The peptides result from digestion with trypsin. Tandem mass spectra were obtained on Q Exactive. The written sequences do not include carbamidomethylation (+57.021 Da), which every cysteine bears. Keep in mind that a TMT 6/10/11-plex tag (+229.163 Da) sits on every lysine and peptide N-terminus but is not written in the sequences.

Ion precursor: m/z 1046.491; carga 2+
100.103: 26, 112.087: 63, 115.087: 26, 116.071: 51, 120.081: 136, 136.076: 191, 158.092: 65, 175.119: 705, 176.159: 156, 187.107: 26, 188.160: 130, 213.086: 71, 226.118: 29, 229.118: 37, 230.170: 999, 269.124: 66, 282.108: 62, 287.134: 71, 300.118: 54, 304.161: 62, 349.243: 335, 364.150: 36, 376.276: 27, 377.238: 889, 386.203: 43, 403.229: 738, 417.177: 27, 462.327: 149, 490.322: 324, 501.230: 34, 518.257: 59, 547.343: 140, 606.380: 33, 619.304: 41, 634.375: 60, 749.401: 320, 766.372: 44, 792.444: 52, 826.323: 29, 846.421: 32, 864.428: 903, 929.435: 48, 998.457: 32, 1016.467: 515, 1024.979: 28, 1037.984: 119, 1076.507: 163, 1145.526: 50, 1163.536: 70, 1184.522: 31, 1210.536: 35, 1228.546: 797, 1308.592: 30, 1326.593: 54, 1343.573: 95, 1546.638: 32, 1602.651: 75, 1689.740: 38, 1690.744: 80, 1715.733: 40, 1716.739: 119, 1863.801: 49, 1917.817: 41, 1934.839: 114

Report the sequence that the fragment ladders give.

At charge 2+, a precursor m/z of 1046.491 gives a neutral mass of 2090.967 Da.

The y series is read from the C-terminus and starts from water plus a proton (19.018):
y1 175.119: +156.101 = R
y2 304.161: +129.042 = E
y3 403.229: +99.068 = V
y4 518.257: +115.028 = D
y5 619.304: +101.047 = T
y6 766.372: +147.068 = F
y7 929.435: +163.063 = Y
y8 1016.467: +87.032 = S
y10 1228.546: +212.079 = tentatively D + P, order unknown
y11 1343.573: +115.027 = D
y? 1602.651: +259.078 = a stretch of undetermined residues
y? 1715.733: +113.082 = L/I
From: last y ion; to: whole peptide (MH+); difference: 376.24 = F with the terminal +229.16

b series | from N-terminus | start H+ (1.007):
b1 377.238: +376.231 = F with the terminal +229.16
b2 490.322: +113.084 = L/I
b3 547.343: +57.021 = G
b4 634.375: +87.032 = S
b5 749.401: +115.026 = D
b6 864.428: +115.027 = D
b8 1076.507: +212.079 = tentatively D + P, order unknown
b9 1163.536: +87.029 = S
b10 1326.593: +163.057 = Y
b? 1689.740: +363.147 = a stretch of undetermined residues
Step from the last b ion to MH+ less water: 384.22 = a stretch of undetermined residues

Partial sequence: FLGSDD{212.079}SYFTDVER. Leu and Ile weigh the same, so both are written L.

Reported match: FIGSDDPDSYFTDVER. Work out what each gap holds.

PD accounts for the 212.079 gap (calc. 212.080).
Total: 2090.964 Da calculated, 2090.967 Da from the precursor.

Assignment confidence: confident
Fragment assignments: {"230.17": "intact tag", "864.43": "b6", "377.24": "b1", "1228.55": "y10", "403.23": "y3", "175.12": "y1", "1016.47": "y8", "349.24": "a1", "490.32": "b2", "749.40": "b5", "136.08": "Y immonium", "1076.51": "b8", "462.33": "a2", "547.34": "b3", "120.08": "F immonium", "1343.57": "y11", "1602.65": "y14", "213.09": "int DP", "287.13": "y2-NH3", "1163.54": "b9", "158.09": "y1-NH3", "112.09": "R-NH3 immonium", "282.11": "int PDS-H2O", "304.16": "y2", "634.38": "b4", "518.26": "y4", "1326.59": "b10", "300.12": "int PDS", "1145.53": "b9-H2O", "929.44": "y7", "766.37": "y6", "386.20": "y3-NH3", "619.30": "y5", "1715.73": "y15", "1689.74": "b13", "229.12": "int VE", "364.15": "int FTD", "1210.54": "y10-H2O", "501.23": "y4-NH3", "606.38": "a4", "998.46": "y8-H2O", "846.42": "b6-H2O", "1308.59": "b10-H2O"}